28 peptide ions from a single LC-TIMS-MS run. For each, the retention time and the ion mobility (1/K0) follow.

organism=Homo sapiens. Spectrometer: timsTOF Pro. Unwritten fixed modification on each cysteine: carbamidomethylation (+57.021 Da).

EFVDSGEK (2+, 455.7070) RT 17.7 min; 1/K0 = 0.787
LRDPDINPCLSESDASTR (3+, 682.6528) RT 42.9 min; 1/K0 = 0.893
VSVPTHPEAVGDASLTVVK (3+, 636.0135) RT 54.0 min; 1/K0 = 0.886
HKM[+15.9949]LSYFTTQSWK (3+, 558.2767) RT 63.1 min; 1/K0 = 0.847
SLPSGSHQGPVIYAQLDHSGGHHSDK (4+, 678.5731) RT 33.0 min; 1/K0 = 0.923
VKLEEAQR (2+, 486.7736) RT 14.8 min; 1/K0 = 0.832
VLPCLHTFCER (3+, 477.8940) RT 47.3 min; 1/K0 = 0.794
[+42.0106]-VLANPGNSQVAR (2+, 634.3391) RT 34.3 min; 1/K0 = 0.920
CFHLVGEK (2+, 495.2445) RT 28.5 min; 1/K0 = 0.840
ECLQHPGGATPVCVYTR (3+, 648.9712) RT 40.0 min; 1/K0 = 0.862
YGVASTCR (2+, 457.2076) RT 32.3 min; 1/K0 = 0.771
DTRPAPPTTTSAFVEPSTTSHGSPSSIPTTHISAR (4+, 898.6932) RT 50.5 min; 1/K0 = 1.077
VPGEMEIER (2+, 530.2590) RT 36.0 min; 1/K0 = 0.877
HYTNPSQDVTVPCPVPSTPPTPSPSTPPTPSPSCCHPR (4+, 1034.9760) RT 55.1 min; 1/K0 = 1.116
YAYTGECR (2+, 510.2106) RT 20.5 min; 1/K0 = 0.828
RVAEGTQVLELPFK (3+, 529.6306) RT 61.8 min; 1/K0 = 0.851
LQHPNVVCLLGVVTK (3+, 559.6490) RT 70.2 min; 1/K0 = 0.807
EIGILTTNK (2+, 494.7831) RT 41.3 min; 1/K0 = 0.845
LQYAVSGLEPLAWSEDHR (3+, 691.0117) RT 72.4 min; 1/K0 = 0.972
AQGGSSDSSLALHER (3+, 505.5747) RT 23.0 min; 1/K0 = 0.820
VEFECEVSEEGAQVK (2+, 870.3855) RT 48.2 min; 1/K0 = 1.065
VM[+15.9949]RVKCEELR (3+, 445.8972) RT 27.6 min; 1/K0 = 0.772
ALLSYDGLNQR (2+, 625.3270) RT 52.0 min; 1/K0 = 0.953
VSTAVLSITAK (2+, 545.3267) RT 47.6 min; 1/K0 = 0.876
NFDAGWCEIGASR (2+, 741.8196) RT 57.4 min; 1/K0 = 0.980
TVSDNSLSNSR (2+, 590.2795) RT 18.9 min; 1/K0 = 0.885
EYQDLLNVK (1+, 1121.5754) RT 51.3 min; 1/K0 = 1.122
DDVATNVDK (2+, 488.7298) RT 22.0 min; 1/K0 = 0.842